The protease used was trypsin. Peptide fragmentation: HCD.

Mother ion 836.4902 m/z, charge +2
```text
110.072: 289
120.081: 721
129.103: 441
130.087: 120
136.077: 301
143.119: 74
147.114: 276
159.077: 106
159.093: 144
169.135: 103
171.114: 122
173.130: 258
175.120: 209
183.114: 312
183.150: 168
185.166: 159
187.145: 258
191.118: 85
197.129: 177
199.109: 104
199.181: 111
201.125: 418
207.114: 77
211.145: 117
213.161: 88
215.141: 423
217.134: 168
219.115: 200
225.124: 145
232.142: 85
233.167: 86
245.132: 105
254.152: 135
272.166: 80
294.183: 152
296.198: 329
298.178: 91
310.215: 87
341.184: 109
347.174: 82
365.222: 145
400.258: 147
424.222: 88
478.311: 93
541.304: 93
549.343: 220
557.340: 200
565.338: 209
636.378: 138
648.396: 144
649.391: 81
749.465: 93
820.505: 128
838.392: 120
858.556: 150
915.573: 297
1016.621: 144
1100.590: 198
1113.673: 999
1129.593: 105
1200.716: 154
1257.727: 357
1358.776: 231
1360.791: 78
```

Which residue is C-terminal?
K = lysine.

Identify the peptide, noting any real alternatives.
VTLTGSPTGPLVALAFK
Certainty: 99%
Other contenders: n/a

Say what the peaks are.
120.08 imm F, 129.10 y1-H2O, 130.09 y1-NH3, 143.12 int VA-CO, 147.11 y1, 159.08 int TG, 171.11 int VA, 173.13 a2, 183.11 b2-H2O, 183.15 int PL-CO, 185.17 int LV-CO, 187.15 int TL-CO, 191.12 int AF-CO, 197.13 int TL-H2O, 199.11 int PT, 201.13 b2, 211.15 int PL, 213.16 int LV, 215.14 int TL, 219.12 int AF, 294.18 y2, 296.20 b3-H2O, 310.22 int PLV, 365.22 y3, 541.30 b6-H2O, 549.34 y5, 557.34 y11++, 565.34 int PTGPLV, 858.56 y8, 915.57 y9, 1016.62 y10, 1113.67 y11, 1200.72 y12, 1257.73 y13, 1358.78 y14, 1360.79 b15-H2O

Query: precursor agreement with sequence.
The m/z calculates to 836.4876, so the error is +3.1 ppm.